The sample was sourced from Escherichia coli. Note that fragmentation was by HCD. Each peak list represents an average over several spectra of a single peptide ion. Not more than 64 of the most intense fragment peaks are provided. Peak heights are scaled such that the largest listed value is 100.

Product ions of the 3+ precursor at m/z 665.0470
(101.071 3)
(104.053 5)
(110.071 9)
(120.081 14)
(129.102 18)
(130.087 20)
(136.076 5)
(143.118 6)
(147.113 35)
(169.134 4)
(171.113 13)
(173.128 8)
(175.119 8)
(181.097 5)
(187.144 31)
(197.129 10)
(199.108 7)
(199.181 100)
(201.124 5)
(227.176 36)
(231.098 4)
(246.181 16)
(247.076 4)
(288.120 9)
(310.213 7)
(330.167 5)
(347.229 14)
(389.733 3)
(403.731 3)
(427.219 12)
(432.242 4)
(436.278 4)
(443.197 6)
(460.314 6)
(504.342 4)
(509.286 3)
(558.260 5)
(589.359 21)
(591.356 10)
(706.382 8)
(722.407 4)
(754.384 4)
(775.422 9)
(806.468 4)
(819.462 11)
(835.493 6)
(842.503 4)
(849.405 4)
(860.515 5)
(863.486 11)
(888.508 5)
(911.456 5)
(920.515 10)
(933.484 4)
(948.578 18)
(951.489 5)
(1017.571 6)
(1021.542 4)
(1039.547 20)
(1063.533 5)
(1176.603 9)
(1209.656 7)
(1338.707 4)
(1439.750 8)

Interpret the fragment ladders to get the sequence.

Neutral precursor mass: 1992.119 Da, from m/z 665.0470 at charge 3+.

The y series goes from the C-terminus, and its starting value is water plus a proton (19.018):
y1 147.113: +128.095 = K
y2 246.181: +99.068 = V
y3 347.229: +101.048 = T
y4 460.314: +113.085 = L/I
y5 591.356: +131.042 = M
y6 706.382: +115.026 = D
y7 819.462: +113.080 = L/I
y8 920.515: +101.053 = T
y9 1017.571: +97.056 = P
y 1338.707: +321.136 = a stretch of undetermined residues
y 1439.750: +101.043 = T
From the last y ion up to MH+: 553.38 = a stretch of undetermined residues

For the b series, read from the N-terminus and start from a proton (1.007):
b2 227.176: +226.169 = perhaps L/I + L/I
b 806.468: +579.292 = a stretch of undetermined residues
b 863.486: +57.018 = G

From b 227.176, y 1439.750 and the neutral mass: 327.21 = a stretch of undetermined residues
From b 806.468, y 1338.707 and the neutral mass: 151.04 = E(+21.98)
From b 863.486, y 1017.571 and the neutral mass: 113.08 = L/I

These singly charged ions give only part of the sequence: <226.169><327.21>TE[+21.9819]GLPTLDMLTVK. Any L could be I.

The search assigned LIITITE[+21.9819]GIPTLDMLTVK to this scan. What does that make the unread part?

- LI: calculated 226.168, observed 226.169
- ITI: calculated 327.216, observed 327.21
Whole peptide: calculated 1992.119 Da, measured 1992.119.

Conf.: 0.99
Fragment annotation: 199.181: a2, 227.176: b2, 147.113: y1, 130.087: y1-NH3, 129.102: y1-H2O, 246.181: y2, 347.229: y3, 171.113: int GI, 427.219: int PTLD, 863.486: b8, 819.462: y7, 920.515: y8, 591.356: y5, 1439.750: y13, 173.128: int TV-CO, 706.382: y6, 199.108: int PT, 1017.571: y9, 835.493: a8, 460.314: y4, 143.118: int GI-CO, 330.167: int TLD, 201.124: int TV, 104.053: Imm-M, 181.097: int PT-H2O, 558.260: int PTLDM, 1338.707: y12, 247.076: int DM, 806.468: b7, 509.286: y9^2